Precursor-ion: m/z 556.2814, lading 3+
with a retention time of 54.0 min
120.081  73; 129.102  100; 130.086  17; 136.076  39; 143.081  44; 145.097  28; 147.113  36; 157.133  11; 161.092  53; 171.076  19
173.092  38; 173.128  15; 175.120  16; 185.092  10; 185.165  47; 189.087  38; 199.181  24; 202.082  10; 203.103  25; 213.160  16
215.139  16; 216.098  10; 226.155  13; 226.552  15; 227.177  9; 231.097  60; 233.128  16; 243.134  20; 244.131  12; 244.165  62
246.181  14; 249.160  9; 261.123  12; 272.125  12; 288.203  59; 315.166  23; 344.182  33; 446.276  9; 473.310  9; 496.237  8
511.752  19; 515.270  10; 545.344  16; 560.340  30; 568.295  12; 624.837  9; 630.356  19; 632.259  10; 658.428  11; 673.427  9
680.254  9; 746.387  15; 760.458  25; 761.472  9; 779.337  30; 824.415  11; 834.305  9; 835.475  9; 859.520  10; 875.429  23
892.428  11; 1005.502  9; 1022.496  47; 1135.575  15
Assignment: STTELIFEDC[Carbamidomethyl]KVPK, 99%
Formula: C73H119N17O25S
Error: -3.6 ppm
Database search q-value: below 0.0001
Observed mass: 1665.822 Da
Ions assigned:
F immonium	120.081
y1-H2O	129.102
y1-NH3	130.086
y1	147.113
a2	161.092
b2-H2O	171.076
b2	189.087
y2-H2O	226.155
y2	244.165
b3-H2O	272.125
int(TEL)	344.182
y8++	511.752
y9++	568.295
y10++	624.837
y6	746.387
y7	875.429
y8	1022.496
y9	1135.575

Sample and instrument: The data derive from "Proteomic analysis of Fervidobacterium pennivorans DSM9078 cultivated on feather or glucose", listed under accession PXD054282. The sample analysed here came from Fervidobacterium pennivorans DSM 9078. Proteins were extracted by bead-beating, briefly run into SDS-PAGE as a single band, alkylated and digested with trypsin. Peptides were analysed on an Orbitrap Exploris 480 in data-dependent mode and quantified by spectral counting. Experimental condition: strain: DSM 9078; genome: CP003260. Proteins were digested with trypsin. Instrument for these spectra: Orbitrap Exploris 480.